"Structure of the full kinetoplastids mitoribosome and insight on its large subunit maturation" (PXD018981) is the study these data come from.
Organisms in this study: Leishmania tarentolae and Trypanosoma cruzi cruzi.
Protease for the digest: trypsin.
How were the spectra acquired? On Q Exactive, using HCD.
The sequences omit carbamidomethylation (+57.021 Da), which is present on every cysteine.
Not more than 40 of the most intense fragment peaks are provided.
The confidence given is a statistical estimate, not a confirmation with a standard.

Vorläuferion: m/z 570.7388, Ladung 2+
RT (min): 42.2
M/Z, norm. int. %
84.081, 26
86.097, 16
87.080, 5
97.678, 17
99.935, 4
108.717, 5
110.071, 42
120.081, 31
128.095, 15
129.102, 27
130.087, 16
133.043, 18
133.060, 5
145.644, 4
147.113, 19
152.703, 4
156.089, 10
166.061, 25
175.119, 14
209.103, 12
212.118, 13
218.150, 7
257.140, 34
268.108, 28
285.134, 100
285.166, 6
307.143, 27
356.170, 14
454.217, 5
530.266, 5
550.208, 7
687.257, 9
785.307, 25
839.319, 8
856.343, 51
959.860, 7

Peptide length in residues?
It contains 9 residues.

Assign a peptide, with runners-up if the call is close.
FHAGCNFCK (confidence 99%)

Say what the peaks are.
84.081 -> imm K-NH3; 110.071 -> imm H; 120.081 -> imm F; 129.102 -> y1-H2O; 130.087 -> y1-NH3; 133.043 -> imm C(cam); 147.113 -> y1; 209.103 -> int(HA); 257.140 -> a2; 285.134 -> b2; 307.143 -> y2; 356.170 -> b3; 785.307 -> y6; 839.319 -> y7-NH3; 856.343 -> y7

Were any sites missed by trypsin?
None present.

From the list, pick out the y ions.
y1, y2, y6 and y7.

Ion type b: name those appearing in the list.
b2 and b3.

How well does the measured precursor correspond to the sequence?
Calc. m/z 570.7393, error -0.9 ppm.